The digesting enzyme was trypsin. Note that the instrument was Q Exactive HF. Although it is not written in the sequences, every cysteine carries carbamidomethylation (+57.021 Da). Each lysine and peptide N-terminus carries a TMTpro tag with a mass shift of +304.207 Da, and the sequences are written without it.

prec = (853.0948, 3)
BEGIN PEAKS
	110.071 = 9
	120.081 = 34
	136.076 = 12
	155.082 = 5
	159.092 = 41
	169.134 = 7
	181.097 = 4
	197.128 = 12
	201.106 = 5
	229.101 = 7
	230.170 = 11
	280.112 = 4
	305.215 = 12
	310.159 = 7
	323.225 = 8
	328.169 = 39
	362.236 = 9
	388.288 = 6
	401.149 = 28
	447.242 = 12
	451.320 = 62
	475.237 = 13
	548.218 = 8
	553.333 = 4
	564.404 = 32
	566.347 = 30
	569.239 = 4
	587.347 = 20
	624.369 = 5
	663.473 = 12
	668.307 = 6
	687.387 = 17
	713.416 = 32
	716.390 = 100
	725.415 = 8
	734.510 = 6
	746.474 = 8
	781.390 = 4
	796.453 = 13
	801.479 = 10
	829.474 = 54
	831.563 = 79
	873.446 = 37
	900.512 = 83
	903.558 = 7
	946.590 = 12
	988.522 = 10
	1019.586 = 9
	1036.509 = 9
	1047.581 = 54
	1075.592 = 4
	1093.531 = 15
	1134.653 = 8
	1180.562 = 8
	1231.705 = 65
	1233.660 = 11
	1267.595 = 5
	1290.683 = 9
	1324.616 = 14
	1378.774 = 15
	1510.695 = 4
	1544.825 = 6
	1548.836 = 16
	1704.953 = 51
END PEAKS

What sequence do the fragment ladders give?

The precursor sits at m/z 853.0948 with charge 3+, so the neutral mass is 2556.263 Da.

y series, reading in from the C-terminus, initial value water plus a proton (19.018):
y1 451.320: +432.302 = K(+304.21)
y2 566.347: +115.027 = D
y3 713.416: +147.069 = F
y4 873.446: +160.030 = C(+57.02)
y5 1036.509: +163.063 = Y
y6 1093.531: +57.022 = G
y7 1180.562: +87.031 = S
y8 1267.595: +87.033 = S
y9 1324.616: +57.021 = G
y10 1510.695: +186.079 = W
Subtract the last y ion from the whole peptide (MH+): 1046.57 = a stretch that the mass alone does not identify

b series, read from the N-terminus, starting from a proton (1.007):
b1 362.236: +361.229 = G with the terminal +304.21
b3 587.347: +225.111 = a gap that may be P + Q (this step gives no order)
b4 716.390: +129.043 = E
b5 829.474: +113.084 = L/I
b6 900.512: +71.038 = A
b7 1047.581: +147.069 = F
b8 1233.660: +186.079 = W
b9 1290.683: +57.023 = G

Combined: G[gap 225.111]ELAFWGSSGYCFDK. These steps give only the mass of each gap. Any L could be I.

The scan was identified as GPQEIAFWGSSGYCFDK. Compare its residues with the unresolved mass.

PQ weighs 225.111, for the gap of 225.111.
The whole peptide comes to 2556.260 Da, against 2556.263 measured.

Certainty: firm
Explained peaks:
Imm-F: 120.081
Imm-Y: 136.076
Imm-W: 159.092
intact tag: 305.215
b1: 362.236
y1: 451.320
y2: 566.347
b3: 587.347
y3: 713.416
b4: 716.390
a5: 801.479
b5: 829.474
y4: 873.446
b6: 900.512
a7: 1019.586
y5: 1036.509
b7: 1047.581
y6: 1093.531
y7: 1180.562
b8: 1233.660
y8: 1267.595
b9: 1290.683
y9: 1324.616
y10: 1510.695